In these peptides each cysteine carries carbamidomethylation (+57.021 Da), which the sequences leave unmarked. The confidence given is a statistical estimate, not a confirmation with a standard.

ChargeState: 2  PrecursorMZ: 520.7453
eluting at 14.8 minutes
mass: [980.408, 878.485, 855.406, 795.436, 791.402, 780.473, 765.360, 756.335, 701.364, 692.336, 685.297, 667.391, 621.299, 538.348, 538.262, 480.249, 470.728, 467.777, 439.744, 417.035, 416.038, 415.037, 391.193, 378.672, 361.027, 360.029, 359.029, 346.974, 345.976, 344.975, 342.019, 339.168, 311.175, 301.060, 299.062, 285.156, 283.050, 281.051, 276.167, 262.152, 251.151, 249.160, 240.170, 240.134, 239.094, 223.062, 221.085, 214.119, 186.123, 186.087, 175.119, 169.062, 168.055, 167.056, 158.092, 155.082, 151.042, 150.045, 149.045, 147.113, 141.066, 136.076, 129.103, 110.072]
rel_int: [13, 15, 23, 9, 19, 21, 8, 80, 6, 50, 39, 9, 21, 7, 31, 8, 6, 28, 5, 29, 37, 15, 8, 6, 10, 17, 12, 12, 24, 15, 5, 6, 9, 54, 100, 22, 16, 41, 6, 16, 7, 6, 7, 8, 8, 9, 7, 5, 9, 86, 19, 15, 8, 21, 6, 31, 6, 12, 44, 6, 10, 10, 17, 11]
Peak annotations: {"a2": 158.092, "b2-NH3": 169.062, "y1": 175.119, "b2": 186.087, "y2": 262.152, "b3": 285.156, "b4-NH3": 339.168, "y6++": 378.672, "y3": 391.193, "y4": 538.262, "y5-CH4SO": 621.299, "y5": 685.297, "y6-CH4SO": 692.336, "y6": 756.335, "y7-CH4SO": 791.402, "y7": 855.406}
Proposed sequence: ANVAM(ox)FESR - 99%
Monoisotopic mass: 1039.4757 Da | Mass error: +0.4 ppm | Bonds covered: 7 of 8 | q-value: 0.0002 | Species: Vibrio cholerae | Precursor neutral mass: 1039.476 Da

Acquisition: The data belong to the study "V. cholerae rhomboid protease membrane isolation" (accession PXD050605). The sample was taken from Vibrio cholerae O1 biovar El Tor str. N16961. Protease used: trypsin. Instrument for these spectra: Orbitrap Fusion Lumos.